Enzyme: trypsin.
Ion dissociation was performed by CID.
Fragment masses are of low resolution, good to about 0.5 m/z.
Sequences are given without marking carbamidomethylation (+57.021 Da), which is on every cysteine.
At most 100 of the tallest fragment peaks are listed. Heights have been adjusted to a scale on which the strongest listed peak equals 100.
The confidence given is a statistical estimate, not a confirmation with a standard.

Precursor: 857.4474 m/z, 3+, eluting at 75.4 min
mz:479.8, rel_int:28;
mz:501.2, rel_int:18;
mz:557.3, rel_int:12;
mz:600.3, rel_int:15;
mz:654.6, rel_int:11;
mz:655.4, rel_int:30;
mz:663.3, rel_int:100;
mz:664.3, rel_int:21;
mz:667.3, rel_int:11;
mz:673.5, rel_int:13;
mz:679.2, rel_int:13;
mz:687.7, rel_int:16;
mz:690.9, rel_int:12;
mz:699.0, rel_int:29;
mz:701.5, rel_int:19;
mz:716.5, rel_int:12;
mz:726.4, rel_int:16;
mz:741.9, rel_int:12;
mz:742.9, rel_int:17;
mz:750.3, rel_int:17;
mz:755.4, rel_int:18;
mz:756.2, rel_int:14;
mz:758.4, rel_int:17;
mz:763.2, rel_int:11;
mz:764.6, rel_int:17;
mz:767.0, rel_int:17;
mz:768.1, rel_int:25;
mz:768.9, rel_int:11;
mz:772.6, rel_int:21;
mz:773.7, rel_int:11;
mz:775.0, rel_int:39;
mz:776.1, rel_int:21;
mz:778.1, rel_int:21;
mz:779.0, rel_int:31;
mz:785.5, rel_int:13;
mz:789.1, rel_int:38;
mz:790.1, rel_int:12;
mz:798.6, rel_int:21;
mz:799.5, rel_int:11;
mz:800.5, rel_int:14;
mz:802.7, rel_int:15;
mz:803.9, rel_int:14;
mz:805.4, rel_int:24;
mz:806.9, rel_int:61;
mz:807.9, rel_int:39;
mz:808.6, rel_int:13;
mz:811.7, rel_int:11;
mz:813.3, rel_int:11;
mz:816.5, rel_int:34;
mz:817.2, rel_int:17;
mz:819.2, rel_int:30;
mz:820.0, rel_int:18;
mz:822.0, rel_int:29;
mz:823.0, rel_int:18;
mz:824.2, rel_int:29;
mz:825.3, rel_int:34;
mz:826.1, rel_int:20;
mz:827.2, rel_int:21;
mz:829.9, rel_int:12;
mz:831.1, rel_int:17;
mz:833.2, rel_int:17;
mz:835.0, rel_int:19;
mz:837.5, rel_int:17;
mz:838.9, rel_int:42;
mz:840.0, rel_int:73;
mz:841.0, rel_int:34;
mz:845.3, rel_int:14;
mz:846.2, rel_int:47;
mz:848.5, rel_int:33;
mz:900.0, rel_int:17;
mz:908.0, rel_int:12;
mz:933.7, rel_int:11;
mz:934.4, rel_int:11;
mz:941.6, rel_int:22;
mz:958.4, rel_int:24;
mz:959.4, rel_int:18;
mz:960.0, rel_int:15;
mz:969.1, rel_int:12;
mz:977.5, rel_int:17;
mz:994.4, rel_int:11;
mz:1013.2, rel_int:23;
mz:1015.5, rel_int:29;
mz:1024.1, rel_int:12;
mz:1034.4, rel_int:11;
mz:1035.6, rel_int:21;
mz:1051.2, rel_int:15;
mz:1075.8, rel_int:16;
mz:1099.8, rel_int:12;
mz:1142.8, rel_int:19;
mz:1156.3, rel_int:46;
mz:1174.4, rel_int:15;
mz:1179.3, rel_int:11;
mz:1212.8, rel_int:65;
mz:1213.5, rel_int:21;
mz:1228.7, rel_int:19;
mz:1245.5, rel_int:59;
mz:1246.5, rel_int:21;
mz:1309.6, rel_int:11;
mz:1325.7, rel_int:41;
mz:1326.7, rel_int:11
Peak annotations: 501.2 [y4] | 772.6 [y7] | 1015.5 [y9] | 1228.7 [y11] | 1325.7 [y12] | 663.3 [y12^2+] | 699.0 [y13^2+] | 806.9 [y15^2+] | 958.4 [b8] | 1174.4 [b10] | 1245.5 [b11] | 900.0 [b16^2+] | 1035.6 [b19^2+] | 1156.3 [b21^2+] | 1212.8 [b22^2+] | 600.3 [y5 or b5-17] | 773.7 [y7 isotope] | 959.4 [b8 isotope] | 1246.5 [b11 isotope] | 1326.7 [y12 isotope]
Peptide matches:
* YPLNEELVSEAPNVNETAVQLIK	secure, 99%
Mods: none
Chemical formula: C114H184N28O39
Theoretical neutral mass: 2569.3275 Da
Precursor mass error: -2.8 ppm
Intensity explained: 29%
Bond coverage: 9 of 22
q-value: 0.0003
Measured neutral mass: 2569.320 Da